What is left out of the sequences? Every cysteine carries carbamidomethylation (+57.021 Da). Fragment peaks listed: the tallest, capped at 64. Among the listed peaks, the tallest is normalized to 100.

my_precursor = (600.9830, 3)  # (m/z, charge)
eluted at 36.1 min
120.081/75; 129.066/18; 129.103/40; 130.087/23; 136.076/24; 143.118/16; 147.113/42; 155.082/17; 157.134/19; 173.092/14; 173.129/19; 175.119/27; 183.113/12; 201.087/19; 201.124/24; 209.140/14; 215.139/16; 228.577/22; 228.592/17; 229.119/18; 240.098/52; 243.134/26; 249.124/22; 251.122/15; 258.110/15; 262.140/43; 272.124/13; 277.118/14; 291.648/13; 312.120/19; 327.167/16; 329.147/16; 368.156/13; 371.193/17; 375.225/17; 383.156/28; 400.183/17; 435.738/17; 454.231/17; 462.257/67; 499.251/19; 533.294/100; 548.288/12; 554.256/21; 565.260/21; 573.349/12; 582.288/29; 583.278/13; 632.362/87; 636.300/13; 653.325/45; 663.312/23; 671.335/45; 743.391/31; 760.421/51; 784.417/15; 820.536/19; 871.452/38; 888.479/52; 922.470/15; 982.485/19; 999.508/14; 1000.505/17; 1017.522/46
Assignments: 533.29: y5, 632.36: y6, 462.26: y4, 240.10: EQ-18 internal, 888.48: y8, 760.42: y7, 1017.52: y9, 653.33: b7-18, 671.34: b7, 262.14: y2, 147.11: y1, 129.10: y1-18, 871.45: y8-17, 743.39: y7-17, 582.29: b6-18, 383.16: b4-17, 243.13: LE internal, 201.12: VT internal, 130.09: y1-17, 312.12: b3-17, 201.09: AE internal, 499.25: b5, 173.13: VT-28 internal, 229.12: LD internal, 155.08: TA-18 internal, 371.19: LEQ internal, 1000.51: y9-17, 400.18: b4, 435.74: y8-18^2+, 375.23: y3, 329.15: b3, 215.14: LE-28 internal, 258.11: EQ internal, 784.42: b8, 999.51: y9-18, 173.09: TA internal, 272.12: AEA internal, 583.28: b6-17, 183.11: VT-18 internal
Possible identities:
1. QAEAVTALEQQVASLDK [0.98]
Calculated mass: 1799.9265 Da
Error: +0.4 ppm
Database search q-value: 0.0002
Measured neutral mass: 1799.927 Da
Order not shown by the fragments: Q1-E3, T6-A7

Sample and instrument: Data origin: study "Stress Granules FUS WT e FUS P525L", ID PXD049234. Sample species: Homo sapiens. Recorded for this sample: material: stress granule immunoprecipitate; genotype: FUS wild type; treatment: anti-GFP pull-down (GFP-G3BP1); stress: sodium arsenite 0.5 mM. Digest: trypsin. Instrument: Orbitrap Exploris 480 (fragmentation by HCD).